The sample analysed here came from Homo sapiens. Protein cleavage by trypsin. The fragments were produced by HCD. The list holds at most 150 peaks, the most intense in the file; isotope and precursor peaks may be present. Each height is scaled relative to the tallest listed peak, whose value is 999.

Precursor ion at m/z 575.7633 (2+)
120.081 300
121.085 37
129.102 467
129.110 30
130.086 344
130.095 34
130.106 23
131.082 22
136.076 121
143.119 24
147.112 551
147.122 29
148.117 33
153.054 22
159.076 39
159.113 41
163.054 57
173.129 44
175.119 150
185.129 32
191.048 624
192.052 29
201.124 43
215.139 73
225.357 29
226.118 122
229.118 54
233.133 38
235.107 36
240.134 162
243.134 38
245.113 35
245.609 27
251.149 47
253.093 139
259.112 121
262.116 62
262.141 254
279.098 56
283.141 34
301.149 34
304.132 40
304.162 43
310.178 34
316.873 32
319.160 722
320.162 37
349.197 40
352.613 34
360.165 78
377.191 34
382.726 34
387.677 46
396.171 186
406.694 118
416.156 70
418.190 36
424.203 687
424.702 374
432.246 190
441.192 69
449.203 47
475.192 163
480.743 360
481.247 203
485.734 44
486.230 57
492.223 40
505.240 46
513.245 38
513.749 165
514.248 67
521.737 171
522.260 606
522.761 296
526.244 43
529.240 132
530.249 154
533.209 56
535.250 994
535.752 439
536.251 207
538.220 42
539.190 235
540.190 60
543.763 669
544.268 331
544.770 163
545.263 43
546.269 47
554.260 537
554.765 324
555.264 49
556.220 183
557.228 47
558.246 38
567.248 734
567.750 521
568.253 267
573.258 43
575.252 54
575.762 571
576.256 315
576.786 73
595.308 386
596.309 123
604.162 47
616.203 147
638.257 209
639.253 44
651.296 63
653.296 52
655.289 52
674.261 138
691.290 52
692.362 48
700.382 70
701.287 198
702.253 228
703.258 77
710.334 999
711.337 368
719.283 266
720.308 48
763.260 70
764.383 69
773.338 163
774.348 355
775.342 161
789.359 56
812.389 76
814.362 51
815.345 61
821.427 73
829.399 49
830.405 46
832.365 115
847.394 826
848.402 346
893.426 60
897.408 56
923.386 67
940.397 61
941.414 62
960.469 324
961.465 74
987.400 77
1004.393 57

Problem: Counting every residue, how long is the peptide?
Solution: Its length is 9 residues.

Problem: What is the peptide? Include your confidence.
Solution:
1. [Carbamyl]-M[Oxidation]LHDYIGDK - 0.99

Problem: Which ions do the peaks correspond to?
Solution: 710.334 [y6] | 847.394 [y7] | 567.248 [precursor-NH3 2+] | 319.160 [y3] | 424.203 [y7 2+] | 543.763 [precursor-CH4SO 2+] | 191.048 [b1] | 575.762 [precursor 2+] | 147.112 [y1] | 567.750 [precursor-NH3 2+ M+1] | 129.102 [y1-H2O] | 595.308 [y5] | 424.702 [y7 2+ M+1] | 711.337 [y6 M+1] | 480.743 [y8 2+] | 848.402 [y7 M+1] | 130.086 [y1-NH3] | 544.268 [precursor-CH4SO 2+ M+1] | 960.469 [y8] | 568.253 [precursor-NH3 2+ M+2] | 719.283 [b5] | 262.141 [y2] | 481.247 [y8 2+ M+1] | 432.246 [y4] | 556.220 [b4] | 544.770 [precursor-CH4SO 2+ M+2] | 240.134 [b2-CH4SO] | 253.093 [int. HD] | 529.240 [int. LHDY] | 596.309 [y5 M+1] | 136.076 [imm Y] | 832.365 [b6] | 961.465 [y8 M+1] | 416.156 [int. HDY] | 441.192 [b3] | 163.054 [a1] | 279.098 [int. DY] | 691.290 [a5] | 814.362 [b6-H2O] | 557.228 [b4 M+1] | 449.203 [int. DYIG] | 251.149 [int. LH] | 492.223 [b4-CH4SO] | 304.132 [b2] | 320.162 [y3 M+1] | 245.113 [y2-NH3] | 301.149 [y3-H2O] | 377.191 [b3-CH4SO] | 148.117 [y1 M+1] | 192.052 [b1 M+1]

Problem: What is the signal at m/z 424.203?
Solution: That peak, m/z 424.203, is y7 2+: the last 7 residues (HDYIGDK), charge 2+.

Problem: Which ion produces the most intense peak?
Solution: m/z 710.334 is labelled y6, which refers to the last 6 residues (DYIGDK), charge 1+.

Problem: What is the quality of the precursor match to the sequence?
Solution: Theory gives m/z 575.7635; the error is then -0.4 ppm.